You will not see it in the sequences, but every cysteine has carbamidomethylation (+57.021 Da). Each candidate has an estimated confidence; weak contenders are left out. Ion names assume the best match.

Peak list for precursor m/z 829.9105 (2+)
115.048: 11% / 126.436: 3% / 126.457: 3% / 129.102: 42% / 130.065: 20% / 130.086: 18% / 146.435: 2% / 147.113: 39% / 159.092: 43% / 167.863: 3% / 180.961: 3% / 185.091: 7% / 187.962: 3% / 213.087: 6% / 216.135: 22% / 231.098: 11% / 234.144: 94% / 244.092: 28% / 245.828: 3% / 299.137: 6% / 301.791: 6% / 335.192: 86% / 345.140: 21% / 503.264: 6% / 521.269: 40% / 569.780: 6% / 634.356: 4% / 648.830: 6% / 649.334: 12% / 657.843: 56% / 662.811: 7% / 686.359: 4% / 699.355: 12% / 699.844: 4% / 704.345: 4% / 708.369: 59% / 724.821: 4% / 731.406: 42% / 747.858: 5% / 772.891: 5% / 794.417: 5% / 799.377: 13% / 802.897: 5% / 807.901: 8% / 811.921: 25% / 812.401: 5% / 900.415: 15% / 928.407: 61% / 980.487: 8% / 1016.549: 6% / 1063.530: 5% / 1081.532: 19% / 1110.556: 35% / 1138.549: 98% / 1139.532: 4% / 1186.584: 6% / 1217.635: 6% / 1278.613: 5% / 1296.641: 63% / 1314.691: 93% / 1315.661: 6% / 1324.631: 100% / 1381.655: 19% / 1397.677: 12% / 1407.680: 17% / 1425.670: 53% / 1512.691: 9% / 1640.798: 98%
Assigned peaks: y1 at 147.113 | y2 at 234.144 | y3 at 335.192 | y4 at 521.269 | y5 at 634.356 | y6 at 731.406 | y8 at 1016.549 | y10 at 1217.635 | y11 at 1314.691 | y11^2 at 657.843 | y12^2 at 708.369 | y13^2 at 772.891 | b3 at 244.092 | b4 at 345.140 | b8 at 799.377 | b9 at 928.407 | b11 at 1138.549 | b11^2 at 569.780 | b12 at 1324.631 | b12^2 at 662.811 | b13 at 1425.670 | b14 at 1512.691 | y1-18 at 129.102 | y1-17 at 130.086 | y2-18 at 216.135 | y4-18 at 503.264 | y11-18^2 at 648.830 | y11-17^2 at 649.334 | y12-18^2 at 699.355 | y12-17^2 at 699.844 | b13-18 at 1407.680 | b13-18^2 at 704.345 | b14-18^2 at 747.858 | a9 at 900.415 | a11 at 1110.556 | a13 at 1397.677 | int PS at 185.091 | int ET-18 at 213.087 | int ET at 231.098 | int PSN at 299.137 | Imm-W at 159.092
Putative IDs:
#1 GGETPSNREPLWTSK	99%
Monoisotopic mass: 1657.8060 Da
Precursor mass error: +0.3 ppm
Matched intensity: 78%
Source protein: alpha-amylase (SMACR_03618, A0A8S9A1M9)
Taxon: Sordaria macrospora
Residues whose order the peaks leave open: S6-N7

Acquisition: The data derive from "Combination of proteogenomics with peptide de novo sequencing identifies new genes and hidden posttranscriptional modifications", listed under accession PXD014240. The sample derives from Sordaria macrospora. Sample conditions: strain: R19027 (wild type); genotype: wild type; genome: PRJNA391581; material: mycelium; time: 7 days; medium: BMM liquid medium; method: trypsin digestion, pH 8. Digestion protease: trypsin.